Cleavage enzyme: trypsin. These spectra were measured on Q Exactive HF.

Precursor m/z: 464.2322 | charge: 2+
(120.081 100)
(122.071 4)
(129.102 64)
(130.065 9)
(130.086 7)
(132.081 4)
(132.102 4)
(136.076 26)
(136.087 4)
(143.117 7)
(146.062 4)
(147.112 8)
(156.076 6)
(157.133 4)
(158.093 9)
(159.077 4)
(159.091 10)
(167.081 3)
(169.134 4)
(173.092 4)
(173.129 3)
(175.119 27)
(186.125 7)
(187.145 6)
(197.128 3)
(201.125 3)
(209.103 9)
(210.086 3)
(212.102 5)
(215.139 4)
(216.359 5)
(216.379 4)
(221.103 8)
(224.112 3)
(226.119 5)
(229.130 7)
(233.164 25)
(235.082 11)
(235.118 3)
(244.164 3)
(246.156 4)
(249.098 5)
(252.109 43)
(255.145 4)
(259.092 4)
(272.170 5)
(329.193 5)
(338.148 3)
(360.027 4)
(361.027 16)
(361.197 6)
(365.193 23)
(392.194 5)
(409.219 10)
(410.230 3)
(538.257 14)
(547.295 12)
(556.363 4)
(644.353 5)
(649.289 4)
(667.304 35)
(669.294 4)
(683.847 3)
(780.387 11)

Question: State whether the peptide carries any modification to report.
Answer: No modifications to list.

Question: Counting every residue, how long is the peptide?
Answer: Residue count: 7.

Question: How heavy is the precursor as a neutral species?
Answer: The m/z less the proton mass (1.00728), all multiplied by 2, is 926.450 Da.

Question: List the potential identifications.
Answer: FLEEYAR
Probability correct: 99%

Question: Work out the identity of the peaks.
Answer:
- 120.08: immonium F
- 136.08: immonium Y
- 158.09: y1-NH3
- 175.12: y1
- 229.13: y2-NH3
- 233.16: a2
- 246.16: y2
- 259.09: int EE
- 392.19: y3-NH3
- 409.22: y3
- 538.26: y4
- 649.29: y5-H2O
- 667.30: y5
- 780.39: y6

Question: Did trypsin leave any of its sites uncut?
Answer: None present.

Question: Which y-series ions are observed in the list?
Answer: y1, y2, y3, y4, y5 and y6.

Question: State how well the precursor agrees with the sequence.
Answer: Since the calculated m/z is 464.2322, the error works out to +0.1 ppm.